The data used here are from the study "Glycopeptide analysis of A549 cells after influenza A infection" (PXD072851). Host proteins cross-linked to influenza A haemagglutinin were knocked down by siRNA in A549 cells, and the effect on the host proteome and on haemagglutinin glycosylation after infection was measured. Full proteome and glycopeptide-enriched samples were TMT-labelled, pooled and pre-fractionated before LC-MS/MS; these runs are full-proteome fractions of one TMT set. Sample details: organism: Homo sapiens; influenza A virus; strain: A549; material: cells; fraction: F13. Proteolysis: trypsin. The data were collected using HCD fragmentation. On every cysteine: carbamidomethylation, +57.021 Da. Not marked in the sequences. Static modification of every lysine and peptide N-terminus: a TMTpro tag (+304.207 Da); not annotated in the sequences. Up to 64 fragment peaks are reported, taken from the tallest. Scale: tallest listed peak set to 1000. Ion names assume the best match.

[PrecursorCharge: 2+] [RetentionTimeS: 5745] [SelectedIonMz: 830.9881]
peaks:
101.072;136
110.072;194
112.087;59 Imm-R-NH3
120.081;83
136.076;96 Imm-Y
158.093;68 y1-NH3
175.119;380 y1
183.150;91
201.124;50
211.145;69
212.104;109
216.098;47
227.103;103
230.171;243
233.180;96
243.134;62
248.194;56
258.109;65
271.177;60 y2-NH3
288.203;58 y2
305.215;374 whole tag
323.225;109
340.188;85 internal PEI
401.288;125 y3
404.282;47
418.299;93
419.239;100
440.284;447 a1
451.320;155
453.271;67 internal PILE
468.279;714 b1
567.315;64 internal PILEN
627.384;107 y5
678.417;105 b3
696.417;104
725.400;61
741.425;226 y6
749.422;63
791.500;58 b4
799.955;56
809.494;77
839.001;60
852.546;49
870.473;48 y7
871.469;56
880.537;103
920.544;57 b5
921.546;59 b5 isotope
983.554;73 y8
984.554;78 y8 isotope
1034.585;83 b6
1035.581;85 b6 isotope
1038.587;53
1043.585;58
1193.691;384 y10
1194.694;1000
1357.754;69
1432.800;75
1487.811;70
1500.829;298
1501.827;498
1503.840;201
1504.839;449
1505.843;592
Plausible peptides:
  YPILENPEILR (99%)
Formula: C71[13C]7H126N16[15N]2O21
Error: +5.8 ppm
Explained intensity: 40%
Bonds covered: 8 of 10
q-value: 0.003
Residues whose order the peaks leave open: P2-I3, P7-E8